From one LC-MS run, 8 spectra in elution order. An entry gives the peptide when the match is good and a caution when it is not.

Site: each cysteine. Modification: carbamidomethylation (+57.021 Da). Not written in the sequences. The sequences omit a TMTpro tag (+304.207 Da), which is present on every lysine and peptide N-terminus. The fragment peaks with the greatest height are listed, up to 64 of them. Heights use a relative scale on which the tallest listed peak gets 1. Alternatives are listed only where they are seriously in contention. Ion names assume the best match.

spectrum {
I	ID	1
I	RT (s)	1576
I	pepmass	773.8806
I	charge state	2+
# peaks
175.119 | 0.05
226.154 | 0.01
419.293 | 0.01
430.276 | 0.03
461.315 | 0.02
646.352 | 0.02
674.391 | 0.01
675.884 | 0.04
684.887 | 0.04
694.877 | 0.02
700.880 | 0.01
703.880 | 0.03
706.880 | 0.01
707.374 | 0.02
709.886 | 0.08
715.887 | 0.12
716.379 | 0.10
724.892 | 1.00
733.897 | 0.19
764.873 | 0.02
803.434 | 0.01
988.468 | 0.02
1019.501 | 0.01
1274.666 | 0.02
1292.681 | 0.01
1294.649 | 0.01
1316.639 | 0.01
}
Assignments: y1 at 175.119 | y4 at 430.276 | b1 at 461.315 | y6 at 646.352 | b4-H3PO4 at 674.391 | p-H3PO4++ at 724.892 | p-H2O++ at 764.873 | b5-H3PO4 at 803.434 | y10-H3PO4 at 988.468 | b7-H3PO4 at 1019.501 | b10-H3PO4 at 1274.666
Ranking:
1. RGSS[Phospho]ESELAAR 50%
2. RGS[Phospho]SESELAAR 45%

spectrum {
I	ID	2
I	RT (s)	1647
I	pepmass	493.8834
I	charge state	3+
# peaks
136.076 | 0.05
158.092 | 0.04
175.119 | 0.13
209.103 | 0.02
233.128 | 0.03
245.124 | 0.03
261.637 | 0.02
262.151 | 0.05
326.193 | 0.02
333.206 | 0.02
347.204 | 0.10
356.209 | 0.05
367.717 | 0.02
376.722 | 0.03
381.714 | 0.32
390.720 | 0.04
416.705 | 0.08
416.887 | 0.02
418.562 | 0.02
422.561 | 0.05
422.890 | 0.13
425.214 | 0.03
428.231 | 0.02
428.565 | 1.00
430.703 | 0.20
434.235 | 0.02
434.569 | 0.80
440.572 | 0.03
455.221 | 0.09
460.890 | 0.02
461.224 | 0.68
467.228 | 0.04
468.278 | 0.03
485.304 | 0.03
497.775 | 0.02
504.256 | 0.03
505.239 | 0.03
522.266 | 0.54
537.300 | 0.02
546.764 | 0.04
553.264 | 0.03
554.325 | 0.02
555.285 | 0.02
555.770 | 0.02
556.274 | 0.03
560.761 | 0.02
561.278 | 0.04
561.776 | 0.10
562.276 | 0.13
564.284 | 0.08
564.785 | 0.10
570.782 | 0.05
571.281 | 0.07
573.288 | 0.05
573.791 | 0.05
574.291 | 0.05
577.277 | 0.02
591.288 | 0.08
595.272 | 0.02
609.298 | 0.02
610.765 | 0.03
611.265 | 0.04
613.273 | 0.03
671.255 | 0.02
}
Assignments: immonium Y at 136.076 | y1-NH3 at 158.092 | y1 at 175.119 | y2-NH3 at 245.124 | y4++ at 261.637 | y2 at 262.151 | b3-H3PO4++ at 347.204 | y3 at 425.214 | b4-H3PO4++ at 430.703 | p-H3PO4+++ at 461.224 | b1 at 468.278 | y4-H2O at 504.256 | y4-NH3 at 505.239 | y4 at 522.266 | b2-H3PO4 at 537.300 | b6-H3PO4++ at 560.761 | y5-H3PO4 at 591.288 | y5-H2O at 671.255
Ranking:
1. YS[Phospho]RS[Phospho]PYSR 99%
Theoretical neutral mass: 1478.6281 Da

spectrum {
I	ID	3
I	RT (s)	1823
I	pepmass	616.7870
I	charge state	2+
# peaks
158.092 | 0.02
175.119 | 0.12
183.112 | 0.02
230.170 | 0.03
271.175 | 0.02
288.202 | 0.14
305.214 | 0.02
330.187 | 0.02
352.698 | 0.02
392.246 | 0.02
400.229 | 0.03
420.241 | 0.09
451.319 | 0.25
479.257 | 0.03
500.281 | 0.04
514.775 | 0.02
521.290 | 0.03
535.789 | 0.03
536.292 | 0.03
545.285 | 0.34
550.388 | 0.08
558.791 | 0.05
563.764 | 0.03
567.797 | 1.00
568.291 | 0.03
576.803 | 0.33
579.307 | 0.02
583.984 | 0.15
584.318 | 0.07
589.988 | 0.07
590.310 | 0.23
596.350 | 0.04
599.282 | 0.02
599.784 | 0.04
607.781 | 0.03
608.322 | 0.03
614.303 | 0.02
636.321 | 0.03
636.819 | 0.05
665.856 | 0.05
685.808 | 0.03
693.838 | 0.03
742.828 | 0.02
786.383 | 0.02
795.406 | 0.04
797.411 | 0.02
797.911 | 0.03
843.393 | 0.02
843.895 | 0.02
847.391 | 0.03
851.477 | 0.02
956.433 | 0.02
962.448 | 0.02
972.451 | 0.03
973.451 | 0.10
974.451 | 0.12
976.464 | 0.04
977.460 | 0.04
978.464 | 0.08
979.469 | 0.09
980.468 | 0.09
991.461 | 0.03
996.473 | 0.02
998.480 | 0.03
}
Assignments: y1-NH3 at 158.092 | y1 at 175.119 | y2-NH3 at 271.175 | y2 at 288.202 | intact tag at 305.214 | b1 at 392.246 | b2 at 521.290 | y4 at 545.285 | p-H3PO4++ at 567.797 | b3-H3PO4 at 590.310 | p-H2O++ at 607.781 | y5-H3PO4 at 614.303 | b5-H3PO4 at 847.391
Ranking:
1. SES[Phospho]PCLR 98%
Theoretical neutral mass: 1231.5593 Da

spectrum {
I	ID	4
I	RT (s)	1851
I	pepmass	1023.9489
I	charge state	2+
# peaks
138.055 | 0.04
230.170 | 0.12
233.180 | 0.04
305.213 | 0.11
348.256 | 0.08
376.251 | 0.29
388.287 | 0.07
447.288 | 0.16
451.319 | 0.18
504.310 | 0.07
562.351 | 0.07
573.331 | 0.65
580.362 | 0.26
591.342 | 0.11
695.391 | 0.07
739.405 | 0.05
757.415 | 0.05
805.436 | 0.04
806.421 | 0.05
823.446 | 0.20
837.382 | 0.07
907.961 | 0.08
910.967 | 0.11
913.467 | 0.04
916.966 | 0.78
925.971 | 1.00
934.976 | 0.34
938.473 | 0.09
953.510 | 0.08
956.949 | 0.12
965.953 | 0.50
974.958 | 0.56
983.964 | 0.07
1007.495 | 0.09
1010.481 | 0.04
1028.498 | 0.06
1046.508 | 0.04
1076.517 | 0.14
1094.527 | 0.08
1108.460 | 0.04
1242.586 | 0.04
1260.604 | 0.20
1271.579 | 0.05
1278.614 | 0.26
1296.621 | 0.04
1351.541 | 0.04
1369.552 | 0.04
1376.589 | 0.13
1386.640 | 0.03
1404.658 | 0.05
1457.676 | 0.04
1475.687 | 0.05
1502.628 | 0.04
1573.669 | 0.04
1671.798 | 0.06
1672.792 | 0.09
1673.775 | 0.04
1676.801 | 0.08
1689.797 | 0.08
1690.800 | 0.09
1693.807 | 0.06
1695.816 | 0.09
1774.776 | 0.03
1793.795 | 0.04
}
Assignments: intact tag at 305.213 | a1 at 348.256 | b1 at 376.251 | b2 at 447.288 | y1 at 451.319 | b3 at 504.310 | y2-H2O at 562.351 | b4-H3PO4 at 573.331 | y2 at 580.362 | y3 at 695.391 | b6-H3PO4 at 757.415 | y4-H2O at 805.436 | y4-NH3 at 806.421 | y4 at 823.446 | b6-H2O at 837.382 | y5 at 938.473 | p-H3PO4++ at 974.958 | y6-H3PO4 at 1007.495 | y7-H3PO4 at 1094.527 | y9-H3PO4 at 1278.614 | b11-H3PO4 at 1369.552 | y9 at 1376.589 | y11-H3PO4 at 1502.628 | y12-H3PO4 at 1573.669
Ranking:
1. AAGS[Phospho]PSSS[Phospho]DQDEK 85%
2. AAGS[Phospho]PSS[Phospho]SDQDEK 10%
Theoretical neutral mass: 2045.8841 Da

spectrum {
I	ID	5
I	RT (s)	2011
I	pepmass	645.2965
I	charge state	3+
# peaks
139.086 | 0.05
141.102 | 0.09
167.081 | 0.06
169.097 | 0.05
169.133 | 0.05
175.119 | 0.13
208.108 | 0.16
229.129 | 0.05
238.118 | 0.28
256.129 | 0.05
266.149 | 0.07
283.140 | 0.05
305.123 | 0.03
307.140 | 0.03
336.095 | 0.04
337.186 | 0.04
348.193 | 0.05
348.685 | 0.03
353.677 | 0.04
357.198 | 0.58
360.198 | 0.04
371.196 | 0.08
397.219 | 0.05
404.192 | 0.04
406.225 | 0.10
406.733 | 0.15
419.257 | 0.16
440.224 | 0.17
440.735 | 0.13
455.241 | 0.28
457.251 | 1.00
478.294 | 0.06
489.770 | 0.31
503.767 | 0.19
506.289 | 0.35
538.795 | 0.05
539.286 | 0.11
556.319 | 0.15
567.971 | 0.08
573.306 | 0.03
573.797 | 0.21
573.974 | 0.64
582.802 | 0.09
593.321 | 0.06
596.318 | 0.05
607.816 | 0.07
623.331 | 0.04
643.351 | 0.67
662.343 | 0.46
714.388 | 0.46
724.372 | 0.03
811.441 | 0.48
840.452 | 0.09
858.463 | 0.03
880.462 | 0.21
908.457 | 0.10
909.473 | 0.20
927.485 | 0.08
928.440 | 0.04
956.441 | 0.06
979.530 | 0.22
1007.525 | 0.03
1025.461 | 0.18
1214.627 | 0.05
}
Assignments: internal-PA-CO at 141.102 | internal-PA at 169.097 | y1 at 175.119 | y4++ at 229.129 | internal-PAS-H2O at 238.118 | internal-PAS at 256.129 | internal-PGQ at 283.140 | internal-S[Phospho]PA at 336.095 | y3 at 360.198 | y8-H2O++ at 397.219 | y8++ at 406.225 | b1 at 419.257 | y4-NH3 at 440.224 | y9-H3PO4++ at 440.735 | y4 at 457.251 | a2 at 478.294 | b2 at 506.289 | y11-H3PO4++ at 538.795 | y5 at 556.319 | b3 at 593.321 | y6 at 643.351 | b4-H3PO4 at 662.343 | y7 at 714.388 | y8 at 811.441 | b6-H3PO4 at 858.463 | y9-H3PO4 at 880.462 | a6 at 928.440 | b6 at 956.441 | y10-H3PO4 at 979.530 | b7-H3PO4 at 1025.461
Ranking:
1. NSSS[Phospho]PVS[Phospho]PASVPGQR 98%
Theoretical neutral mass: 1932.8668 Da

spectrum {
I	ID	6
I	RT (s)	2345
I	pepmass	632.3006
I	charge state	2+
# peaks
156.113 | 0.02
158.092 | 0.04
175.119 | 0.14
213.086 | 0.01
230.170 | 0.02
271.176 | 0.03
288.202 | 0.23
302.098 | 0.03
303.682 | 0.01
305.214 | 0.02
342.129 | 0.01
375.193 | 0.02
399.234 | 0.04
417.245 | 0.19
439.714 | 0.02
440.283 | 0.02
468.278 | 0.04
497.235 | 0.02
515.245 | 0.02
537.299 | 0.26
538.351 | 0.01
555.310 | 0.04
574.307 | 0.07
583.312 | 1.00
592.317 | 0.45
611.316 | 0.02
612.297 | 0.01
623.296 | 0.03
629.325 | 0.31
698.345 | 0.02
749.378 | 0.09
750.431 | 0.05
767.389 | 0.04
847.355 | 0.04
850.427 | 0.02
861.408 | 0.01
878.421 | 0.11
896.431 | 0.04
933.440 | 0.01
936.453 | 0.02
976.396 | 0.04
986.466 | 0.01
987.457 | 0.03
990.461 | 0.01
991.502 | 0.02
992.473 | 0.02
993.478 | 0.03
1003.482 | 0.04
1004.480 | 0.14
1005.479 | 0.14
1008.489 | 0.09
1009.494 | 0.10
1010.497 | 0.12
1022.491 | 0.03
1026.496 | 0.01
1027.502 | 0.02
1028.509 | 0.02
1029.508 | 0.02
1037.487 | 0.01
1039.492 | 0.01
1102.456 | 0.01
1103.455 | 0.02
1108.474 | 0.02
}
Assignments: y1-NH3 at 158.092 | y1 at 175.119 | internal-PD at 213.086 | y2-NH3 at 271.176 | y2 at 288.202 | intact tag at 305.214 | internal-PDE at 342.129 | y3-H2O at 399.234 | y3 at 417.245 | a1 at 440.283 | b1 at 468.278 | y4-NH3 at 515.245 | b2-H3PO4 at 537.299 | p-H3PO4++ at 583.312 | y5-H2O at 611.316 | y5-NH3 at 612.297 | p-H2O++ at 623.296 | y5 at 629.325 | y6-H3PO4 at 698.345 | b4-H3PO4 at 749.378 | b4 at 847.355 | b5-H3PO4 at 878.421 | b5 at 976.396 | b6-H3PO4 at 991.502
Ranking:
1. YS[Phospho]PDELR 99%
Theoretical neutral mass: 1262.5869 Da

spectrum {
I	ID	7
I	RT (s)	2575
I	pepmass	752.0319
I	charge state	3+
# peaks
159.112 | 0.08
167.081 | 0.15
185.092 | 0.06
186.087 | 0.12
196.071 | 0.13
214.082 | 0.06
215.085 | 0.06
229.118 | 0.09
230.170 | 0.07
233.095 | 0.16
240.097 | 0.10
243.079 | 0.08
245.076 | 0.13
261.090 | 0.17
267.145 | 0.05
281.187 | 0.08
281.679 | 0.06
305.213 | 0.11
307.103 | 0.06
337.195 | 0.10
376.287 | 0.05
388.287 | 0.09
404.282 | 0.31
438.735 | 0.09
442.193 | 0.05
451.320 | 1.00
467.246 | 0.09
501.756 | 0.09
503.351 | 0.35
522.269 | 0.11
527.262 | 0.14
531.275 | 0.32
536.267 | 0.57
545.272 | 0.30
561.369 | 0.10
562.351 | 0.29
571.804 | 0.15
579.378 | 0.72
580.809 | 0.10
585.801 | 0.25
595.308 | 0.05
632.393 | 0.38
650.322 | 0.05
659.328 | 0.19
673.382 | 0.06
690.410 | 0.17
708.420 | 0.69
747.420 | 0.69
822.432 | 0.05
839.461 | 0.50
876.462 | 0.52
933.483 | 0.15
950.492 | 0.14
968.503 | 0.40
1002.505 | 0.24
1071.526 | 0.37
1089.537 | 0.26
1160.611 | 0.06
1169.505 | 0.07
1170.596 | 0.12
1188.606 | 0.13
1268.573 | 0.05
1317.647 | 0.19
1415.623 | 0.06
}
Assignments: internal-VE at 229.118 | internal-EM-CO at 233.095 | internal-EM-H2O at 243.079 | internal-ED at 245.076 | internal-EM at 261.090 | y2-NH3++ at 281.679 | intact tag at 305.213 | a1 at 376.287 | b1 at 404.282 | y1 at 451.320 | b2 at 503.351 | y2-H2O at 561.369 | y2-NH3 at 562.351 | y2 at 579.378 | b3 at 632.393 | y3-H2O at 690.410 | y3 at 708.420 | b4 at 747.420 | y4-NH3 at 822.432 | y4 at 839.461 | b5 at 876.462 | b6 at 933.483 | y5-H2O at 950.492 | y5 at 968.503 | b7-H3PO4 at 1002.505 | b8-H3PO4 at 1089.537 | b8-H2O at 1169.505 | b9-H3PO4 at 1188.606 | b9-H2O at 1268.573 | b10-H3PO4 at 1317.647 | b10 at 1415.623
Ranking:
1. VVEDEGS[Phospho]SVEMEQK 95%
Theoretical neutral mass: 2253.0733 Da

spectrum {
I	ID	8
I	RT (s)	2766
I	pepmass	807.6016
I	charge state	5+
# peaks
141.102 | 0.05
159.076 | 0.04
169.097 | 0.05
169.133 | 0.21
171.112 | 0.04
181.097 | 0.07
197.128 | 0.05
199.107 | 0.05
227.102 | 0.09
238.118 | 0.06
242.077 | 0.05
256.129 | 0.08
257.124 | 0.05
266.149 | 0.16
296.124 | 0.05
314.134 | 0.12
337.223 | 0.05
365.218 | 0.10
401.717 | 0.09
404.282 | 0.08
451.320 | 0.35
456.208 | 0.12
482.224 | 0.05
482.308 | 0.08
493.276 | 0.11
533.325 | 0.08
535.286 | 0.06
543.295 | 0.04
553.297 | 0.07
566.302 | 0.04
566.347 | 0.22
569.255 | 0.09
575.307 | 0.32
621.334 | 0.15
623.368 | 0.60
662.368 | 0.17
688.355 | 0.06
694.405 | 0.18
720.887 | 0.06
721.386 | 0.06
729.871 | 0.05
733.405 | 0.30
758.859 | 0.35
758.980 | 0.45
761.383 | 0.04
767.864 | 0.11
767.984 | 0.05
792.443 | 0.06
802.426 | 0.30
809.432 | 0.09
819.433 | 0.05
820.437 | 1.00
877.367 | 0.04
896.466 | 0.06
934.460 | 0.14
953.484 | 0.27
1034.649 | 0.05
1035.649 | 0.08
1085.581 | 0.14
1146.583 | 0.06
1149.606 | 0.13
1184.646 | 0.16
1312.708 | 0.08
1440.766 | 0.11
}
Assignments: internal-PA-CO at 141.102 | internal-AS at 159.076 | internal-PA at 169.097 | internal-PV-CO at 169.133 | internal-AV at 171.112 | internal-PT-H2O at 181.097 | internal-PV at 197.128 | internal-PT at 199.107 | internal-PE at 227.102 | internal-ASP-H2O at 238.118 | internal-ASP at 256.129 | internal-QQ at 257.124 | internal-PPA at 266.149 | internal-PTD-H2O at 296.124 | internal-PTD at 314.134 | internal-PPAV at 365.218 | b1 at 404.282 | y1 at 451.320 | internal-PVGSD at 456.208 | internal-PTDPA at 482.224 | internal-PPAVQ at 493.276 | b2 at 533.325 | internal-PASPTV at 553.297 | y9-H2O++ at 566.302 | y2 at 566.347 | internal-PTDPAS at 569.255 | y9++ at 575.307 | internal-PPAVQQ at 621.334 | y3 at 623.368 | b3 at 662.368 | y11++ at 688.355 | y4 at 694.405 | y12-H3PO4++ at 729.871 | b4 at 733.405 | a5 at 792.443 | b5-H2O at 802.426 | y5 at 809.432 | b5 at 820.437 | y6 at 896.466 | y7 at 953.484 | b8 at 1085.581 | y9 at 1149.606 | b9 at 1184.646 | b10 at 1312.708 | b11 at 1440.766
Ranking:
1. VEEASPPAVQQPTDPASPTVATT[Phospho]PEPVGSDAGDK 55%
2. VEEASPPAVQQPTDPAS[Phospho]PTVATTPEPVGSDAGDK 30%

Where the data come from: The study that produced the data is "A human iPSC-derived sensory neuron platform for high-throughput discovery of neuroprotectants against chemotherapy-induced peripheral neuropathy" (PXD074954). Taxonomy: Homo sapiens. The study builds a human iPSC-derived sensory neuron model of paclitaxel-induced axon degeneration and screens kinase inhibitors for neuroprotection, identifying STE20 kinases (MAP4K4, MINK1, TNIK) as targets. This dataset holds the 24 high-pH reversed-phase fractions of one TMTpro 18plex phosphoproteome multiplex, in which the compared conditions are mixed within each run. The digesting enzyme was trypsin. Instrument: Orbitrap Ascend; fragmentation: HCD.